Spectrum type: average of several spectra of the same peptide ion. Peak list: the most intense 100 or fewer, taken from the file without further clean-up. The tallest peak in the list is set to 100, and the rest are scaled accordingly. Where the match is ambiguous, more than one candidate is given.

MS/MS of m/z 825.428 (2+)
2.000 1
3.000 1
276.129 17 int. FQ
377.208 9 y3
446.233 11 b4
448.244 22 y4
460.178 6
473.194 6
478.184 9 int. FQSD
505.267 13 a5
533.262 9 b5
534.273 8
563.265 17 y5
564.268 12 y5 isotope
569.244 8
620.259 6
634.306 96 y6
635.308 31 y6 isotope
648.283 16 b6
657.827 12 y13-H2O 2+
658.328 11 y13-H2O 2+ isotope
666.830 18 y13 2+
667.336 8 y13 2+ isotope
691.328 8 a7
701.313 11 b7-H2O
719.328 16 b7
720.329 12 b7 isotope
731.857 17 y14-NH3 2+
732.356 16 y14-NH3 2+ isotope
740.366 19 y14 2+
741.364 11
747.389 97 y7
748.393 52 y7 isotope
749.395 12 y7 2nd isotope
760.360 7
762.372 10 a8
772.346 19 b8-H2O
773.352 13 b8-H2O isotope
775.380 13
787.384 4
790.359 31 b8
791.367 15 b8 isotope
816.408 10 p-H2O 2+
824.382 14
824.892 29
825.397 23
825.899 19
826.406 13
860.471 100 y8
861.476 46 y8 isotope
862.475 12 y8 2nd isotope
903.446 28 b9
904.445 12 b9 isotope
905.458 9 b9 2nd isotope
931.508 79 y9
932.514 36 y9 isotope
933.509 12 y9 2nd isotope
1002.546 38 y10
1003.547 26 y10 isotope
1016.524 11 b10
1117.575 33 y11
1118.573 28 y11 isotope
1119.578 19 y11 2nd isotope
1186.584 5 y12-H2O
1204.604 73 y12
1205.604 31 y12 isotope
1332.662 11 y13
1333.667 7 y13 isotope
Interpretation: GLFQSDAALLADATTR (very high)
Modifications: none | Formula: C71H116N20O25 | Monoisotopic mass: 1648.8420 Da | Explained intensity: 88%

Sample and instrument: The biological source of the sample is Zea mays. Peptide fragmentation: CID.